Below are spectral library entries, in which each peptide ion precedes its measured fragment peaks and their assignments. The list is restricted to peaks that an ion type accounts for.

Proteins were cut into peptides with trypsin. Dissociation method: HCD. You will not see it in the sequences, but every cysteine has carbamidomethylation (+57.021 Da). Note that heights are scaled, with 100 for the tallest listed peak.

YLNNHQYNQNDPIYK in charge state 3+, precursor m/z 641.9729
'249.160' '100' a2+
'277.156' '19' b2+
'292.168' '11' y2-H2O+
'310.177' '70' y2+
'366.151' '12' internal NNH
'479.236' '10' internal LNNH
'494.210' '16' internal NNHQ
'520.314' '95' y4+
'635.340' '11' y5+
'710.336' '13' y11++
'732.354' '8' y6-NH3+
'749.390' '19' y6+
'767.370' '8' y12++
'770.360' '20' b6+
'815.879' '8' y13-NH3++
'816.377' '11' y13-NH3++ isotope
'824.386' '17' y13++
'860.418' '13' y7-NH3+
'877.438' '11' y7+
'880.928' '13' y14++
'933.426' '10' b7+
'991.487' '10' y8+
'1047.458' '10' b8+
'1154.547' '15' y9+
How sure: high

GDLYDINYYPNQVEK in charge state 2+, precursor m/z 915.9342
'279.097' '10' internal YD
'286.140' '35' b3+
'340.163' '13' internal PNQ
'392.185' '15' internal DLY
'439.231' '14' y7++
'546.219' '12' b5-H2O+
'564.235' '15' b5+
'568.271' '9' internal PNQVE
'697.363' '11' y6-NH3+
'714.378' '100' y6+
'877.447' '53' y7+
'1040.500' '18' y8+
'1154.550' '28' y9+
'1382.663' '16' y11+
How sure: high

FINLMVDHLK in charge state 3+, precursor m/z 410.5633
'129.102' '22' y1-H2O+
'130.087' '14' y1-NH3+
'147.113' '24' y1+
'200.140' '84' internal IN-CO
'228.134' '37' internal IN
'233.165' '100' a2+
'251.151' '17' internal HL
'253.095' '16' internal DH
'260.198' '15' y2+
'261.161' '16' b2+
'352.162' '21' internal VDH
'366.180' '12' internal DHL
'375.204' '37' b3+
'379.245' '10' y3-H2O+
'397.257' '27' y3+
'465.244' '11' internal VDHL
'512.285' '31' y4+
'611.353' '55' y5+
'742.390' '56' y6+
'855.479' '11' y7+
'969.526' '11' y8+
How sure: high